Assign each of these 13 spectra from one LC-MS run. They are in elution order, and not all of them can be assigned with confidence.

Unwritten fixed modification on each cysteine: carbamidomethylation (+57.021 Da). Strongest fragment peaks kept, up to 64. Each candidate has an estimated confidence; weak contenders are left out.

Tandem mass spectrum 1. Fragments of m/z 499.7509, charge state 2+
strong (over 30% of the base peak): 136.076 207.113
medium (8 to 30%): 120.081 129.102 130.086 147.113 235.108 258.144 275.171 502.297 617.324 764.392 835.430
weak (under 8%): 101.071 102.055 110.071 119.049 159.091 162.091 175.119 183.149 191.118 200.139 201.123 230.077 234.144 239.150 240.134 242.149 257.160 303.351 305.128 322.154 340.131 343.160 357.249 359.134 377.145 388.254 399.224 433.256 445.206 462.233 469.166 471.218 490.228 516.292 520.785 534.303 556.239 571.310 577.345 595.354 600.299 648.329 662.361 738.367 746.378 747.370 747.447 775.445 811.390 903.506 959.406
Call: YAFN[Deamidated]NIQK
Estimated confidence: strong
Other candidates: -
Mods: deamidation on N4; Elemental formula: C46H67N11O14; Error: +0.4 ppm; Share of listed intensity explained: 80%; Backbone bonds with an ion: 7 of 7
Fragment assignments:
- 101.071: Q immonium
- 120.081: F immonium
- 129.102: y1-H2O
- 130.086: y1-NH3
- 136.076: Y immonium
- 147.113: y1
- 207.113: a2
- 230.077: int(N[Deamidated]N)
- 235.108: b2
- 242.149: int(IQ)
- 257.160: y2-H2O
- 258.144: y2-NH3
- 275.171: y2
- 343.160: int(N[Deamidated]NI)
- 377.145: int(FN[Deamidated]N)
- 388.254: y3
- 471.218: int(N[Deamidated]NIQ)
- 490.228: int(FN[Deamidated]NI)
- 502.297: y4
- 600.299: y5-NH3
- 617.324: y5
- 747.370: y6-NH3
- 764.392: y6
- 835.430: y7

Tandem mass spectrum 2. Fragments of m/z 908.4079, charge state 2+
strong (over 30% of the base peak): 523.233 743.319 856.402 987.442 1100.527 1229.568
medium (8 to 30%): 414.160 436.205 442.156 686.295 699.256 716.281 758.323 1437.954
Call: ASGN[Deamidated]QQEIM[Oxidation]LGYSDSAK
Estimated confidence: weak
Other candidates: ASGNQ[Deamidated]QEIM[Oxidation]LGYSDSAK - very weak
Fragment assignments, assuming the first:
- 442.156: b5-NH3
- 699.256: b7-NH3
- 716.281: b7
- 987.442: y9
- 1100.527: y10
- 1229.568: y11

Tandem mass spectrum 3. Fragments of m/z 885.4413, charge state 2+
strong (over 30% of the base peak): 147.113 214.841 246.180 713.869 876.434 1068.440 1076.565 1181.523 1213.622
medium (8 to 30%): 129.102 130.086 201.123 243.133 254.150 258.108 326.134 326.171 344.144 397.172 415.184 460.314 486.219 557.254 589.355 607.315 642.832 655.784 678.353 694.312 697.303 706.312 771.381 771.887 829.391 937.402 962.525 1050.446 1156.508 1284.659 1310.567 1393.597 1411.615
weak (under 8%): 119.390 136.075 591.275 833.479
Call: none found

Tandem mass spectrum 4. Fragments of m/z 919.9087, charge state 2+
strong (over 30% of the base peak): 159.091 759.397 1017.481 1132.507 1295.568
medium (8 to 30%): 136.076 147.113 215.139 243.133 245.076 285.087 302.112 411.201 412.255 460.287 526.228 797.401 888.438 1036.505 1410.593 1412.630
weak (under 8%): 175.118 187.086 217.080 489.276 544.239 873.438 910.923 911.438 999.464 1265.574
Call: unidentified

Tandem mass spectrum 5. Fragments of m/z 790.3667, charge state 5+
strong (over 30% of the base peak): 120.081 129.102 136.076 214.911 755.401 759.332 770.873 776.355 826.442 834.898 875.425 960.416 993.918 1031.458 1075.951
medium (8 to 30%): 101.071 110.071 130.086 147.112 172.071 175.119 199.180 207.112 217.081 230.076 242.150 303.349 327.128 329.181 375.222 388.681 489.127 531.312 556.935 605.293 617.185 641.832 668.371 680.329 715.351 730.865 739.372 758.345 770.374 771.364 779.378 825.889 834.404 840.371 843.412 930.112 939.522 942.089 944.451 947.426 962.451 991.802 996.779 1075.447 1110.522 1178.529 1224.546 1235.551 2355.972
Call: KAEFEGNVSFDECSKEEYIQ[Deamidated]QMDDLLASHGVLEK at M+1
Estimated confidence: weak
Other candidates: KAEFEGNVSFDECSKEEYIQQ[Deamidated]MDDLLASHGVLEK at M+1 - weak; KAEFEGNVSFDECSKEEYIQQMDDLLASHGVLEK at M+2 - very weak
Deamidation and a 13C precursor both add about 1 Da.
Fragment assignments, assuming the first:
- 101.071: Q immonium
- 110.071: H immonium
- 120.081: F immonium
- 129.102: y1-H2O
- 130.086: y1-NH3
- 136.076: Y immonium
- 147.112: y1
- 329.181: b3
- 388.681: b7++
- 605.293: b5
- 758.345: b7-H2O
- 759.332: b7-NH3
- 776.355: b7
- 834.404: y15-NH3++
- 875.425: b8
- 944.451: b9-H2O
- 962.451: b9
- 993.918: b17++
- 1075.447: b18++
- 1075.951: b18++ 13C
- 1224.546: b11

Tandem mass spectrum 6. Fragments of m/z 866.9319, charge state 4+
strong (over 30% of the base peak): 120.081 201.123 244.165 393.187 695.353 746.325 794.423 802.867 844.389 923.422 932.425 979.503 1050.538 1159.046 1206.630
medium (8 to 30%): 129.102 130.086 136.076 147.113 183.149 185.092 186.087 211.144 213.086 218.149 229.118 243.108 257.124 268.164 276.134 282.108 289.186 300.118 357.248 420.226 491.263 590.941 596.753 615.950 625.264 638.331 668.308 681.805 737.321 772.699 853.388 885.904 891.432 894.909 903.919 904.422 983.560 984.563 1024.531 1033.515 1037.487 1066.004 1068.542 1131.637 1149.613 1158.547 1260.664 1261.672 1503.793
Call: TPGHPEYGHTDGVEITTGPLGQGIANAVGFAMAAK
Estimated confidence: strong
Other candidates: -
Mods: none; Elemental formula: C152H234N42O49S; Error: +4.5 ppm; Share of listed intensity explained: 43%; Backbone bonds with an ion: 13 of 34
Fragment assignments:
- 120.081: F immonium
- 129.102: y1-H2O
- 130.086: y1-NH3
- 136.076: Y immonium
- 147.113: y1
- 201.123: y2-NH3
- 218.149: y2
- 243.108: int(GQG)
- 257.124: int(ANA)
- 268.164: int(GPL)
- 276.134: int(GFA)
- 289.186: y3
- 393.187: b4
- 420.226: y4
- 491.263: y5
- 596.753: b11++
- 625.264: b12++
- 638.331: y6
- 695.353: y7
- 794.423: y8
- 979.503: y10
- 1033.515: y11-NH3
- 1050.538: y11

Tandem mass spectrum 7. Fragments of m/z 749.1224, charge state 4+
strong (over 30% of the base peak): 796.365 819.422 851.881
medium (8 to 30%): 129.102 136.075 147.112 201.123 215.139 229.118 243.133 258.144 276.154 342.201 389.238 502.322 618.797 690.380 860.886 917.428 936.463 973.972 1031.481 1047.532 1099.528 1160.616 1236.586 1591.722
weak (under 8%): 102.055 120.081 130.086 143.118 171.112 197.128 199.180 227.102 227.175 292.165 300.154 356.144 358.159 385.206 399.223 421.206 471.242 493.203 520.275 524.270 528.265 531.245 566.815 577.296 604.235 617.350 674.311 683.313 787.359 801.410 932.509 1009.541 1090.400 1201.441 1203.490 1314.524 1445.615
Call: not identified

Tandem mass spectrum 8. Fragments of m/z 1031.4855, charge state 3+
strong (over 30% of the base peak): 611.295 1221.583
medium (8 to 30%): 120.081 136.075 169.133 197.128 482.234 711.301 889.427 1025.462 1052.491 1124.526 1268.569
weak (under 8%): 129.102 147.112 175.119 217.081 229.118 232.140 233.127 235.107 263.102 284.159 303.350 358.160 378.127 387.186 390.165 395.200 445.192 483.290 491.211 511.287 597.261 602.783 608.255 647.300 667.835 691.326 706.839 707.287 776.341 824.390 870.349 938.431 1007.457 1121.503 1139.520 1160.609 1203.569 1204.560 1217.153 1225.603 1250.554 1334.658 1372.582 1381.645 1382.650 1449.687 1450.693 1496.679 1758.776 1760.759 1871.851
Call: KEEPYELYPELDFDVPVSDLNDSYGR at M+3
Estimated confidence: strong
Other candidates: -
Mods: none; Elemental formula: C139H201N31O49; Share of listed intensity explained: 31%; Backbone bonds with an ion: 12 of 25
Fragment assignments:
- 120.081: F immonium
- 136.075: Y immonium
- 175.119: y1
- 232.140: y2
- 284.159: int(PVS)
- 358.160: int(ELD)
- 378.127: int(DFD)
- 387.186: b3
- 390.165: int(EPY)
- 395.200: y3
- 482.234: y4
- 491.211: int(LDFD)
- 597.261: y5
- 602.783: y11-H2O++
- 647.300: b5
- 711.301: y6
- 776.341: b6
- 824.390: y7
- 889.427: b7
- 1052.491: b8
- 1124.526: b19-H2O++
- 1204.560: y11-H2O

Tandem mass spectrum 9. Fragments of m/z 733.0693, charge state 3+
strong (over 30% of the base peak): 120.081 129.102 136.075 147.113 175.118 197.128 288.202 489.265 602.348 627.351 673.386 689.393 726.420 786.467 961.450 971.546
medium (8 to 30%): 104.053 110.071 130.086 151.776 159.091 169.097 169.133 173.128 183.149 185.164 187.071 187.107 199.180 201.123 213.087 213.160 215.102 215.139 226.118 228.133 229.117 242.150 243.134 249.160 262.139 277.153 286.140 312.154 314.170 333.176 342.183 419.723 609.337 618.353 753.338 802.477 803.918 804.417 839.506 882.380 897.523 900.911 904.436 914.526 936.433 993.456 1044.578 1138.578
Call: VPMISVVIGEGGSGGALAIGVADK
Estimated confidence: strong
Other candidates: IPMVSVVIGEGGSGGALAIGVADK - very weak
The fragments do not clearly separate these candidates.
Mods: none; Elemental formula: C96H165N25O31S; Error: +1.7 ppm; Share of listed intensity explained: 40%; Backbone bonds with an ion: 13 of 23
Fragment assignments, assuming the first:
- 104.053: M immonium
- 129.102: y1-H2O
- 130.086: y1-NH3
- 147.113: y1
- 169.133: a2
- 197.128: b2
- 228.133: int(GVA)
- 242.150: int(GAL)
- 262.139: y2
- 286.140: int(VAD)
- 333.176: y3
- 342.183: int(PMI)
- 489.265: y5
- 602.348: y6
- 609.337: b6-H2O
- 627.351: b6
- 673.386: y7
- 726.420: b7
- 786.467: y8
- 839.506: b8
- 914.526: y10
- 971.546: y11

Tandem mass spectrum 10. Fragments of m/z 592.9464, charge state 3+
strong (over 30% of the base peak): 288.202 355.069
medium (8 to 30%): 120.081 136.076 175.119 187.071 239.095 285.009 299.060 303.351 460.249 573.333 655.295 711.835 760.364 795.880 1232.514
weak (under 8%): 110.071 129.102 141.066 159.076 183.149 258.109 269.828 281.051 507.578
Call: ADAPLSEMFGYIGDLR with a sodium ion in place of a proton (+21.982 Da); the site is not settled
Estimated confidence: strong
Other candidates: -
Fragment assignments:
- 120.081: F immonium
- 136.076: Y immonium
- 159.076: a2
- 175.119: y1
- 187.071: b2
- 258.109: b3
- 288.202: y2
- 460.249: y4
- 573.333: y5
- 655.295: y11++
- 711.835: y12++
- 760.364: y13++
- 795.880: y14++

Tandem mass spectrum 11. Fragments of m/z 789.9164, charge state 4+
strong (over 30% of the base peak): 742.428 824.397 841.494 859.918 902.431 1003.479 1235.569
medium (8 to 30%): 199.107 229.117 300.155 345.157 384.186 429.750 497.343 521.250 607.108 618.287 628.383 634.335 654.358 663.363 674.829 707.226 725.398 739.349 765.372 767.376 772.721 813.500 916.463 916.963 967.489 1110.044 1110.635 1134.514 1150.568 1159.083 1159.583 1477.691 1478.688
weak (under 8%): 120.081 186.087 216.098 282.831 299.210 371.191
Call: not identified

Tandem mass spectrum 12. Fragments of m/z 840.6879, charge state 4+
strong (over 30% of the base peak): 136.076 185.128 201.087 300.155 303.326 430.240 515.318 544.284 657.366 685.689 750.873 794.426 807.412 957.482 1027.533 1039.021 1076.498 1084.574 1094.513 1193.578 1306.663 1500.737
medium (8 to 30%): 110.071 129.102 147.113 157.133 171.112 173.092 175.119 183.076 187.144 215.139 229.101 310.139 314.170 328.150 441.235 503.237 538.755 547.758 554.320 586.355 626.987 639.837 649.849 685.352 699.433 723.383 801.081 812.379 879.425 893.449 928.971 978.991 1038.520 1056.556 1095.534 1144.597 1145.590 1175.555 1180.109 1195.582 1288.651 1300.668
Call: EAVM[Oxidation]TEVIKAVIPAELFSDDIIYHINPTGR at M+2
Estimated confidence: moderate
Other candidates: EAVMTEVIKAVIP[Oxidation]AELFSDDIIYHINPTGR at M+2 - very weak
Localization is not certain.
Fragment assignments, assuming the first:
- 110.071: H immonium
- 136.076: Y immonium
- 173.092: a2
- 175.119: y1
- 183.076: b2-H2O
- 201.087: b2
- 300.155: b3
- 314.170: int(AEL)
- 430.240: y4
- 544.284: y5
- 649.849: y11++
- 657.366: y6
- 750.873: y13++
- 794.426: y7
- 957.482: y8
- 1144.597: b21++
- 1500.737: y13

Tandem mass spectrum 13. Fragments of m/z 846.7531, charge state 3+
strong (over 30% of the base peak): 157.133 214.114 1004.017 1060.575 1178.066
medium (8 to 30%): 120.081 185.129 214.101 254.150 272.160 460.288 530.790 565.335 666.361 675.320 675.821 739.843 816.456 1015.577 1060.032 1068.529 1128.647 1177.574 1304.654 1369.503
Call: ALAM[Oxidation]EPEVLLLDEPFGALDALTR and a calcium ion in place of two protons (+37.947 Da), position not fixed by the fragments
Estimated confidence: weak
Other candidates: -
Fragment assignments:
- 120.081: F immonium
- 157.133: a2
- 185.129: b2
- 460.288: y4
- 530.790: y10++
- 816.456: y8
- 1004.017: y18++
- 1060.032: y19-NH3++
- 1060.575: y10
- 1068.529: y19++
- 1177.574: y21++
- 1178.066: y21++ 13C
- 1304.654: y12

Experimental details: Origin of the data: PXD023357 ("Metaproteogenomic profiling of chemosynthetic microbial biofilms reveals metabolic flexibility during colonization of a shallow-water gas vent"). The protein sample was treated with trypsin for digestion.